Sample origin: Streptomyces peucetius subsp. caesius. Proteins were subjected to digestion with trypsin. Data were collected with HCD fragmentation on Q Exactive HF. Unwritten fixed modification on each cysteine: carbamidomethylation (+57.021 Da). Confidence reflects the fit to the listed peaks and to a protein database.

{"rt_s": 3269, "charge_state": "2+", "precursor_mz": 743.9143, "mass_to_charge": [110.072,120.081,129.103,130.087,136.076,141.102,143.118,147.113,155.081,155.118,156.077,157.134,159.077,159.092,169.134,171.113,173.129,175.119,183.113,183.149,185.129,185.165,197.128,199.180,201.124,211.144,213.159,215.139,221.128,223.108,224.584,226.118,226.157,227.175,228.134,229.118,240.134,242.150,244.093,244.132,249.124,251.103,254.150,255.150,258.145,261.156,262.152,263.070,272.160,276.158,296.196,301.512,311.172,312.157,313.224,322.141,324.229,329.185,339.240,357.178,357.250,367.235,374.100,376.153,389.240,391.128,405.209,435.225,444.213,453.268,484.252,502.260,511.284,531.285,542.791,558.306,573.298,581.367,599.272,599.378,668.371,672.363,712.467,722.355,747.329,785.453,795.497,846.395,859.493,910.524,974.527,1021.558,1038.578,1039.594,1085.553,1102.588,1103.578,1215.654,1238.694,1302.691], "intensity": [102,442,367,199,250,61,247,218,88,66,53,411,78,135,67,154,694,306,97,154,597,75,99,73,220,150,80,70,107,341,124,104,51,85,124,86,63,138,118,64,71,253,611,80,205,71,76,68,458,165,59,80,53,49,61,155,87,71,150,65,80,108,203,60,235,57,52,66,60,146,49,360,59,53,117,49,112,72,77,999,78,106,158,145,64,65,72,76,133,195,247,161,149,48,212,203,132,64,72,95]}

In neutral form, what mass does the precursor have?
Take the m/z, subtract 1.00728, multiply what remains by 2, and you get 1485.814 Da.

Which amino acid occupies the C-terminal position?
Lysine (K).

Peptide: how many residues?
Residue count: 13.

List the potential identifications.
IASIQDM[+15.9949]LPLLEK, secure, 99%

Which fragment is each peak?
129.103 (y1-H2O) | 130.087 (y1-NH3) | 147.113 (y1) | 157.134 (a2) | 185.129 (b2) | 254.150 (b3-H2O) | 258.145 (y2-H2O) | 272.160 (b3) | 276.158 (y2) | 311.172 (SIQ-H2O internal) | 324.229 (LPL internal) | 329.185 (SIQ internal) | 357.178 (IQD internal) | 367.235 (b4-H2O) | 376.153 (DM[+15.9949]L internal) | 389.240 (y3) | 391.128 (QDM[+15.9949] internal) | 444.213 (SIQD internal) | 453.268 (PLLE internal) | 542.791 (y9-H2O 2+) | 581.367 (y5-H2O) | 599.378 (y5) | 712.467 (y6) | 795.497 (y7-CH4SO) | 859.493 (y7) | 910.524 (y8-CH4SO) | 974.527 (y8) | 1085.553 (y9-NH3) | 1102.588 (y9) | 1215.654 (y10) | 1238.694 (y11-CH4SO) | 1302.691 (y11)

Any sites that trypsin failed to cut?
Zero.

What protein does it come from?
Chaperonin GroEL (groL, A0ABY6IDB0), residues 225 to 237.